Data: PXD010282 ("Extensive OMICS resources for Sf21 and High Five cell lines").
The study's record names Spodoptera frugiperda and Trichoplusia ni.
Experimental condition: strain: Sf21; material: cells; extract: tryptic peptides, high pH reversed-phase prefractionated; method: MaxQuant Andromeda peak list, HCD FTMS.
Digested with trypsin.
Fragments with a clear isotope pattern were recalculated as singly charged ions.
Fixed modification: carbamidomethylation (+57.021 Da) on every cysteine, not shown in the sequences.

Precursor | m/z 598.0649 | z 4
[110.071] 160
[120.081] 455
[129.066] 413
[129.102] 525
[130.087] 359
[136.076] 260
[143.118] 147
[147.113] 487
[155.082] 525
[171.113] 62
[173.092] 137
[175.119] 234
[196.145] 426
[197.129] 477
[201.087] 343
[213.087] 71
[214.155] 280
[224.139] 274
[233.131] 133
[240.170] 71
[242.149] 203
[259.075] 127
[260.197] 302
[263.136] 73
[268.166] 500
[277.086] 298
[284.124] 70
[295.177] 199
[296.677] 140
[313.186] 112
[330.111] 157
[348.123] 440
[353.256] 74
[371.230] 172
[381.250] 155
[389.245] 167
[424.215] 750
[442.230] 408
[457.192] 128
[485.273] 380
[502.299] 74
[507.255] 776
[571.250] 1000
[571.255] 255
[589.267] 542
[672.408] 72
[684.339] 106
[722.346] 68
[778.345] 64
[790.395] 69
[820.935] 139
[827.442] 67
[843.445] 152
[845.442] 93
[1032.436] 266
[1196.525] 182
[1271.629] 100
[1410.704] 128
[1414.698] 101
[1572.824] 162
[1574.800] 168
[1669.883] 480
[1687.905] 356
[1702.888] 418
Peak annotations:
147.113	y(1) +K
260.197	y(2) +L
502.299	y(4) +NQ
672.408	y(6) +GL
1687.905	y(16)
242.149	b(2) +QI
313.186	b(3) +A
442.230	b(4) +E
589.267	b(5) +M[Oxidation]
129.102	y(1)-H2O
130.087	y(1)-NH3
371.230	y(3)-NH3
485.273	y(4)-NH3
1572.824	y(15)-H2O
1669.883	y(16)-H2O
224.139	b(2)-H2O
295.177	b(3)-H2O
424.215	b(4)-H2O
571.255	b(5)-H2O
684.339	b(6)-H2O
214.155	a(2)
268.166	internal LPG
330.111	internal AEM[Oxidation]-H2O
348.123	internal AEM[Oxidation]
381.250	internal LPGI
Hits:
* QIAEM[Oxidation]LPGILSQLGPEGLNQLK + an aluminium ion in place of three protons (+23.958 Da) (site open)	40%
Neutral mass: 2388.230 Da